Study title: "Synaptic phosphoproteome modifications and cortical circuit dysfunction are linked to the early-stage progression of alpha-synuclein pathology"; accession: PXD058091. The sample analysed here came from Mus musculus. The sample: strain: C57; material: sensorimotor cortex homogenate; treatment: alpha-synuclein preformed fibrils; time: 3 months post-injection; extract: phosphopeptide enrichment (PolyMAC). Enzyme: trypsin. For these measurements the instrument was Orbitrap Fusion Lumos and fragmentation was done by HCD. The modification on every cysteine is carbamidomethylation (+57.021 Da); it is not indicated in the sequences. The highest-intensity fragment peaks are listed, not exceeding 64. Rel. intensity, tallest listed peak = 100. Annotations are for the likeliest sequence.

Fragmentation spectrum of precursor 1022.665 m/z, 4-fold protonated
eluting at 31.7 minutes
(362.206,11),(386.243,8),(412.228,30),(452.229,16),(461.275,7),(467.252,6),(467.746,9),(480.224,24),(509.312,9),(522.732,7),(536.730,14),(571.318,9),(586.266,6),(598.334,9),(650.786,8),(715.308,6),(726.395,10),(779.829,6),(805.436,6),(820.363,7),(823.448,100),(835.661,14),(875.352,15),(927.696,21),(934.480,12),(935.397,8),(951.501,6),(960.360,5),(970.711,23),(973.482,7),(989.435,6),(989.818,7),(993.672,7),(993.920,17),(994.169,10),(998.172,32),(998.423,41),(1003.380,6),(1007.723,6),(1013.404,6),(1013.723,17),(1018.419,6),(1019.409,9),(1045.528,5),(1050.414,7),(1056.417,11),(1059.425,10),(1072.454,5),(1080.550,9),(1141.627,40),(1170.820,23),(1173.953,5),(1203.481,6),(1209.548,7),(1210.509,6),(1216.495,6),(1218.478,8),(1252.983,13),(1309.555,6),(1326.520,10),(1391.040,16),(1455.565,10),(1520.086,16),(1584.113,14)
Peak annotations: 362.206 is y(4), 412.228 is y(9)²⁺, 452.229 is a(5), 461.275 is y(5), 467.252 is y(10)-H2O²⁺, 467.746 is y(10)-NH3²⁺, 480.224 is b(5), 536.730 is b(10)²⁺, 586.266 is b(11)²⁺, 598.334 is y(6), 650.786 is b(12)²⁺, 715.308 is b(13)²⁺, 726.395 is y(8), 779.829 is b(14)²⁺, 805.436 is y(9)-H2O, 820.363 is b(8), 823.448 is y(9), 934.480 is y(10)-NH3, 935.397 is b(9), 951.501 is y(10), 960.360 is b(24)³⁺, 998.172 is prec-H3PO4⁴⁺, 998.423 is prec-H3PO4⁴⁺ isotope, 1003.380 is b(25)³⁺, 1018.419 is prec-NH3⁴⁺, 1050.414 is b(18)-H2O²⁺, 1059.425 is b(18)²⁺, 1072.454 is b(10), 1080.550 is y(11), 1173.953 is b(20)-H2O²⁺, 1203.481 is y(31)³⁺, 1218.478 is b(21)²⁺, 1252.983 is b(22)-H3PO4²⁺, 1326.520 is b(23)-H3PO4²⁺, 1391.040 is b(24)-H3PO4²⁺, 1455.565 is b(25)-H3PO4²⁺, 1520.086 is b(26)-H3PO4²⁺, 1584.113 is b(27)-H3PO4²⁺
Proposed sequence: AAEAHPQDDHVEEECFHDCSAS[+79.9663]FEEEQPGAHVAGSK
Assignment confidence: toss-up
Other candidates: AAEAHPQDDHVEEECFHDCS[+79.9663]ASFEEEQPGAHVAGSK [toss-up]
The peaks do not settle the modification site.
From protein: Tetratricopeptide repeat protein 1 (Ttc1, Q91Z38)
Taxon: Mus musculus
Neutral mass: 4086.631 Da